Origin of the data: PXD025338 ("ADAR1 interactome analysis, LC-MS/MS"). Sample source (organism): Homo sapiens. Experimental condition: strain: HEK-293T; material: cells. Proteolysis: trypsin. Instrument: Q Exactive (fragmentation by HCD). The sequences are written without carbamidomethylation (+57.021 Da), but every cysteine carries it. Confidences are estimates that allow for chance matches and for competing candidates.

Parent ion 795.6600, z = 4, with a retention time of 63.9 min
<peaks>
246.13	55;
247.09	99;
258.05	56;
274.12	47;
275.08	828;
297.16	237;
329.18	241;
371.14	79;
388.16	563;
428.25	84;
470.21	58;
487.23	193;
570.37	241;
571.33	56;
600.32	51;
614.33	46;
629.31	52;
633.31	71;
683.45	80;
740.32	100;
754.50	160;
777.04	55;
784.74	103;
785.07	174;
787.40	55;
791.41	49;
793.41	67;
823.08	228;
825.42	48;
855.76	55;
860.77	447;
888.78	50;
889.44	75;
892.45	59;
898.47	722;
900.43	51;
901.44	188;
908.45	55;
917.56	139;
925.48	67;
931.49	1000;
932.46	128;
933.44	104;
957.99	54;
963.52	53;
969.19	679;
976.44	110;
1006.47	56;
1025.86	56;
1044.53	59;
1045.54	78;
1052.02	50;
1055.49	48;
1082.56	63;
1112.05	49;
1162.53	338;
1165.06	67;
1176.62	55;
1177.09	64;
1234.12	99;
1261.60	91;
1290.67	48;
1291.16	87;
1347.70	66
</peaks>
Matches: {"NCIVLIDSTPYRQWYESHYALPLGRK": "90%"}
Modifications: only the fixed ones
Share of listed intensity explained: 66%
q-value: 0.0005
From protein: Small ribosomal subunit protein eS8 (RPS8, P62241)
Location: 99-124
Precursor neutral mass: 3178.611 Da
Peak annotations:
mz,ion
570.37,y5
683.45,y6
754.50,y7
917.56,y8
571.33,y10 2+
1082.56,y17 2+
1176.62,y19 2+
784.74,y19 3+
1234.12,y20 2+
823.08,y20 3+
1290.67,y21 2+
860.77,y21 3+
898.47,y22 3+
931.49,y23 3+
969.19,y24 3+
275.08,b2
388.16,b3
487.23,b4
600.32,b5
258.05,b2-NH3
371.14,b3-NH3
470.21,b4-NH3
247.09,a2
791.41,precursor-NH3 4+
246.13,internal CI-CO
274.12,internal CI
785.07,y19 3+ iso1